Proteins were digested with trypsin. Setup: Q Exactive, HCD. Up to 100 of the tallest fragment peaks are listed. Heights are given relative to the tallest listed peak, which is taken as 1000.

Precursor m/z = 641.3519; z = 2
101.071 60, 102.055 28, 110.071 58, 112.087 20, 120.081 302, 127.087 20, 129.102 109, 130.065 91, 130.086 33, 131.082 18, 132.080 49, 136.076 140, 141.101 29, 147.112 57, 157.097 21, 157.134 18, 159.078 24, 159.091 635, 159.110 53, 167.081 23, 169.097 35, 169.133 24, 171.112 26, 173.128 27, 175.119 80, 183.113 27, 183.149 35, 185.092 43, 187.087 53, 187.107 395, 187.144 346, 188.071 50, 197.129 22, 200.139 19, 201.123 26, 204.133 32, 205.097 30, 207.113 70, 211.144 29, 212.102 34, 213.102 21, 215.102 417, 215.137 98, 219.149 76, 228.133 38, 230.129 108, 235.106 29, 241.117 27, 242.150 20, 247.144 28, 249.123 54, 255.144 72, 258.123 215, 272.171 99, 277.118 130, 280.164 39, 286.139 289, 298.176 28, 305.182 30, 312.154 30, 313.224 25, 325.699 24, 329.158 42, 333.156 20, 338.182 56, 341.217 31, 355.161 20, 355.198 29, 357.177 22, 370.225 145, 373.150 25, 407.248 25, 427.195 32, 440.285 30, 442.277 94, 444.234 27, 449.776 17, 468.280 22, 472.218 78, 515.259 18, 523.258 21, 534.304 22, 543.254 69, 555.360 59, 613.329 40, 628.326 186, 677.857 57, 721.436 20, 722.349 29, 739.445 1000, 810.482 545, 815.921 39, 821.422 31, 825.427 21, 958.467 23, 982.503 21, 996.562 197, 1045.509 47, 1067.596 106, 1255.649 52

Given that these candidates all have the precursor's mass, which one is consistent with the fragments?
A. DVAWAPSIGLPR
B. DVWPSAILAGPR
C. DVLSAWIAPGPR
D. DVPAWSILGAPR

Candidate A.

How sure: 99%
Fragment assignments: 112.087 is Imm-R-NH3; 141.101 is AP-CO internal; 157.097 is PS-CO internal; 159.091 is Imm-W; 167.081 is PS-H2O internal; 169.097 is AP internal; 171.112 is VA internal; 173.128 is SI-CO internal; 175.119 is y_1; 183.113 is SI-H2O internal; 183.149 is LP-CO internal; 185.092 is PS internal; 187.107 is a_2; 201.123 is SI internal; 211.144 is LP internal; 215.102 is b_2; 230.129 is AW-CO internal; 255.144 is y_2-NH3; 258.123 is AW internal; 272.171 is y_2; 280.164 is PSI-H2O internal; 286.139 is b_3; 298.176 is PSI internal; 329.158 is AWA internal; 355.198 is PSIG internal; 370.225 is y_7++; 442.277 is y_4; 468.280 is PSIGL internal; 472.218 is b_4; 515.259 is a_5; 534.304 is y_10++; 543.254 is b_5; 555.360 is y_5; 721.436 is y_7-H2O; 739.445 is y_7; 810.482 is y_8; 996.562 is y_9; 1067.596 is y_10